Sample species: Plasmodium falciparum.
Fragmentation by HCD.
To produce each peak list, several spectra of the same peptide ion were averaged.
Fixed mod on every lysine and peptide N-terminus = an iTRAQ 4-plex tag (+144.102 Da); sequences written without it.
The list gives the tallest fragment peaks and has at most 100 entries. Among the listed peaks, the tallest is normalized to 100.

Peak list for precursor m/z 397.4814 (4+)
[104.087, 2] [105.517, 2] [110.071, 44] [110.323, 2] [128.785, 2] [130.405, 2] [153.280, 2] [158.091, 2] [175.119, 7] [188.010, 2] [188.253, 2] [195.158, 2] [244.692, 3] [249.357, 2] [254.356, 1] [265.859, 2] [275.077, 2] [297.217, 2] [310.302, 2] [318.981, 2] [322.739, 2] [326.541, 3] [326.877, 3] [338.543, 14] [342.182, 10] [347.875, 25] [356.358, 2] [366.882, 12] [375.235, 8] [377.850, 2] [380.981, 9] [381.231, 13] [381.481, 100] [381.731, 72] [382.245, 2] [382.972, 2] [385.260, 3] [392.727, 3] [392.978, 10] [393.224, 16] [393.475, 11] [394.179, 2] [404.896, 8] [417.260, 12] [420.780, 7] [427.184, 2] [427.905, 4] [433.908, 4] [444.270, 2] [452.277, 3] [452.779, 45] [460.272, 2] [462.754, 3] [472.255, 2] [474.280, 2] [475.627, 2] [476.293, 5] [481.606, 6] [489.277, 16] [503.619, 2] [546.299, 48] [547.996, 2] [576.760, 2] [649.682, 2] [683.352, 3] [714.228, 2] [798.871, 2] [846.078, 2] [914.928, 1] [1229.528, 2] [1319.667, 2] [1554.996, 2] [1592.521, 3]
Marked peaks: 175.119 y(1) | 375.235 y(3) | 489.277 y(4) | 546.299 y(5) | 683.352 y(6) | 342.182 y(6)++ | 462.754 y(9)++ | 417.260 b(5)++ | 452.779 b(6)++ | 347.875 b(7)+++ | 366.882 b(8)+++ | 404.896 b(9)+++ | 433.908 b(10)+++ | 158.091 y(1)-NH3 | 472.255 y(4)-NH3 | 444.270 b(6)-NH3++ | 381.481 p-CH4SO++++ | 392.978 p-H2O++++ | 393.224 p-NH3++++ | 110.071 imm H | 381.731 p-CH4SO++++ 13C | 393.475 p-NH3++++ 13C
Peptide candidates:
* KVM(ox)VAAHGNSLR: secure, 99%
Molecular formula: C62[13C]6H119N21[15N]2O18S | Theoretical neutral mass: 1585.8966 Da | Share of listed intensity explained: 76% | Bonds covered: 8 of 11